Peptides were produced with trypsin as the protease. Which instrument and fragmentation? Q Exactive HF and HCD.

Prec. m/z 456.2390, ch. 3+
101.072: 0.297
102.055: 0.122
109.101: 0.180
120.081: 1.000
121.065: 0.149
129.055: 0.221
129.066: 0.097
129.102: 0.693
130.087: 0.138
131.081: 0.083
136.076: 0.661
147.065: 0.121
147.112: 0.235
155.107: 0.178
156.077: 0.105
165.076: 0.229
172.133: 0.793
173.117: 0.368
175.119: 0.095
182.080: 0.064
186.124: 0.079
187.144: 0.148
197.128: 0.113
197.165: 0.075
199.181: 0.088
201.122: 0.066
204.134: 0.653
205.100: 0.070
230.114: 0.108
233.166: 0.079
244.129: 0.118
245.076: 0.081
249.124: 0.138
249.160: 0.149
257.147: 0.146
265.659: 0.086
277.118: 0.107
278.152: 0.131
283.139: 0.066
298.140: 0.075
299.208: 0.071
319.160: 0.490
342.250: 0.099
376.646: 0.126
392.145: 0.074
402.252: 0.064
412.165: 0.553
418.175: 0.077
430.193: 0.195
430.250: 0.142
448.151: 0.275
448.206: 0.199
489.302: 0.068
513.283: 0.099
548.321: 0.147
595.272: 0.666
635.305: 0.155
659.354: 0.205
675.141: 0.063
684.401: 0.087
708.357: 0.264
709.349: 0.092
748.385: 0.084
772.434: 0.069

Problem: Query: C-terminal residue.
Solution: Lysine (K)

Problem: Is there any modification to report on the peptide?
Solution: No, none to report.

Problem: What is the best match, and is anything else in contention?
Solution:
- KIGMTQIFEDGK (secure, 99%)

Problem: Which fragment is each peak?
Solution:
101.072 Q immonium
102.055 E immonium
120.081 F immonium
129.102 y1-H2O
130.087 y1-NH3
147.112 y1
186.124 y2-H2O
204.134 y2
257.147 b5-H2O++
298.140 y5++
299.208 b3
319.160 y3
392.145 int(FED)
402.252 a4
418.175 int(GMTQ)
430.193 y4-H2O
430.250 b4
448.206 y4
513.283 b5-H2O
595.272 y5
659.354 b6
708.357 y6
772.434 b7

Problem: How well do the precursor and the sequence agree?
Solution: The computed m/z is 456.2394; the error is therefore -0.8 ppm.

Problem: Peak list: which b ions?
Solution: b3, b4, b6 and b7.